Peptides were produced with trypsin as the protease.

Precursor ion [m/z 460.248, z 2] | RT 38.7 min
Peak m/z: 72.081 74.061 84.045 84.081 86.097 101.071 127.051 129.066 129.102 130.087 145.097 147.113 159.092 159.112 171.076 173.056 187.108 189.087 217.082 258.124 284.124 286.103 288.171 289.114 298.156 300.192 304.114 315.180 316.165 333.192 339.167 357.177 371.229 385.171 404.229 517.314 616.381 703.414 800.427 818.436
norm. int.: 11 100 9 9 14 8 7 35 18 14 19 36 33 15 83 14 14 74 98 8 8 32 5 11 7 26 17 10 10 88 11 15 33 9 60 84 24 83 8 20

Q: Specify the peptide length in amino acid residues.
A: 8 residues.

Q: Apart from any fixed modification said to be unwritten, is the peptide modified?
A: None to report.

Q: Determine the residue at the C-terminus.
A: Lysine (K).

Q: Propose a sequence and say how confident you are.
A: TDSVLAWK
Assignment confidence: confident

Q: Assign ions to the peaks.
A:
immonium V: 72.081
a1: 74.061
immonium K-NH3: 84.081
immonium L/I: 86.097
y1-H2O: 129.102
y1-NH3: 130.087
y1: 147.113
immonium W: 159.092
internal SV-CO: 159.112
internal SV: 187.108
a2: 189.087
b2: 217.082
internal AW: 258.124
b3-H2O: 286.103
internal SVL: 300.192
b3: 304.114
y2-H2O: 315.180
y2-NH3: 316.165
y2: 333.192
internal SVLA: 371.229
b4-H2O: 385.171
y3: 404.229
y4: 517.314
y5: 616.381
y6: 703.414
y7-H2O: 800.427
y7: 818.436

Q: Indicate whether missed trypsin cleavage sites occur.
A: None were missed.

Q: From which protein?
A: CAP-Gly domain-containing protein (SMACR_02414, A0A8S8ZE01), residues 111 to 118.

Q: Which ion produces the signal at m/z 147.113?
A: Assignment for m/z 147.113: y1, i.e. the last residue (K), charge 1+.